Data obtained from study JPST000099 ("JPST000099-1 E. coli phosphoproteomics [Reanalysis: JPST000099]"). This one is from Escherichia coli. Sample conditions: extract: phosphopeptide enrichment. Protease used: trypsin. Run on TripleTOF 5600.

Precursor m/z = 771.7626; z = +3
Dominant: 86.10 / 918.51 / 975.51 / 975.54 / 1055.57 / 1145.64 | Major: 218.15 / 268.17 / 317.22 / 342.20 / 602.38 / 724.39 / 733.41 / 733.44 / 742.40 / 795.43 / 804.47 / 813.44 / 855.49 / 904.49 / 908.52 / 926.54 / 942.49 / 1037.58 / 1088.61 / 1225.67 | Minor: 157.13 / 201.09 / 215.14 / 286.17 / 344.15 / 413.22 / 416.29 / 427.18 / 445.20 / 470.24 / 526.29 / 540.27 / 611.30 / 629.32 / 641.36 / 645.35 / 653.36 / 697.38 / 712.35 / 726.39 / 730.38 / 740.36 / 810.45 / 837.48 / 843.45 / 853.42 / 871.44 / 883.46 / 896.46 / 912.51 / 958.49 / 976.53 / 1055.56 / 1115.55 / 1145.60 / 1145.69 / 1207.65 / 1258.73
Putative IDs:
  LATLDDLLAEIGLGNAMSVVVAK (confidence 0.99)
Elemental formula: C102H177N25O33S | Share of listed intensity explained: 57% | Cleavages seen: 16 of 22 | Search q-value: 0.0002 | Protein match: Guanosine-3',5'-bis(diphosphate) 3'-pyrophosphohydrolase (spoT, P0AG25) | Location: 517-539 | Species: Escherichia coli
Explained peaks:
86.10,imm L/I
157.13,a2
201.09,int. AE
218.15,y2
268.17,b3-H2O
286.17,b3
317.22,y3
342.20,int. DLL
344.15,int. LDD
416.29,y4
445.20,int. TLDD
602.38,y6
611.30,b6-H2O
629.32,b6
724.39,b7-H2O
733.44,y7
742.40,b7
804.47,y8
837.48,b8-H2O
855.49,b8
908.52,b9-H2O
918.51,y9
926.54,b9
958.49,y10-NH3
975.54,y10
1055.56,b10
1088.61,y11
1145.64,y12
1207.65,b12-H2O
1225.67,b12
1258.73,y13